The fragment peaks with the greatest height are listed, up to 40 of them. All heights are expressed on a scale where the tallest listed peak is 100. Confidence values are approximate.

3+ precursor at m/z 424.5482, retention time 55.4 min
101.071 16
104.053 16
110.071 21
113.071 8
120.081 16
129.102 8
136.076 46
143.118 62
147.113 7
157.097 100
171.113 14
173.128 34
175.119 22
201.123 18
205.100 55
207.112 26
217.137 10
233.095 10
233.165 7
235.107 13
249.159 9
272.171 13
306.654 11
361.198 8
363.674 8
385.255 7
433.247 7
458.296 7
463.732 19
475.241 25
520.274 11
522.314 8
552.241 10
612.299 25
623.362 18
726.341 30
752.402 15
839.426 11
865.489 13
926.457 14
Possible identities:
#1 TMLSLNHNWR | 99%
PTMs: none; Elemental formula: C55H86N18O15S; Precursor error: -1.0 ppm; Share of listed intensity explained: 37%; Protein: aldose reductase (LOC127359132, A0A8C4I0I2); Observed mass: 1270.623 Da
Ion assignments: 104.053: imm(M), 110.071: imm(H), 175.119: y1, 205.100: a2, 233.095: b2, 306.654: y4²⁺, 361.198: y2, 363.674: y5²⁺, 463.732: y7²⁺, 475.241: y3, 520.274: y8²⁺, 612.299: y4, 726.341: y5, 839.426: y6, 926.457: y7

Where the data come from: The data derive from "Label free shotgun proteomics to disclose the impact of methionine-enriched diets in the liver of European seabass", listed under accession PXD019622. The specimen is from Dicentrarchus labrax. Experimental condition: material: liver; time: 85 days of feeding. Digestion of the proteins employed trypsin. The data come from Q Exactive.